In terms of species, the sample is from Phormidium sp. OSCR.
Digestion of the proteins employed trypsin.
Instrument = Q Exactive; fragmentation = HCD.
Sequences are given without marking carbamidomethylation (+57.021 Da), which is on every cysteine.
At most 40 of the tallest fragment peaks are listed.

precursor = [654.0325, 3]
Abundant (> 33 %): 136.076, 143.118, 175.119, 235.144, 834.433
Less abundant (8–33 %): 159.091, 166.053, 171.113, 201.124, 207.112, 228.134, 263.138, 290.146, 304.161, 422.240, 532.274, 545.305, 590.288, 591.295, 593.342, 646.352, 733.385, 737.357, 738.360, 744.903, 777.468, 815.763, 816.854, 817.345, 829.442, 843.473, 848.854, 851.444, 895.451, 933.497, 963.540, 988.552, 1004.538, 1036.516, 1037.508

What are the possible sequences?
SALKPFQALAVTSTGALER
Estimated probability: 99%

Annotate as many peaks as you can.
175.119 (y1) | 304.161 (y2) | 422.240 (b8²⁺) | 545.305 (y5) | 646.352 (y6) | 733.385 (y7) | 834.433 (y8) | 843.473 (b8) | 933.497 (y9) | 1004.538 (y10)

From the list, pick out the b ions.
b8.

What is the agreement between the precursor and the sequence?
The calculated m/z equals 654.0336; accordingly, the error equals -1.7 ppm.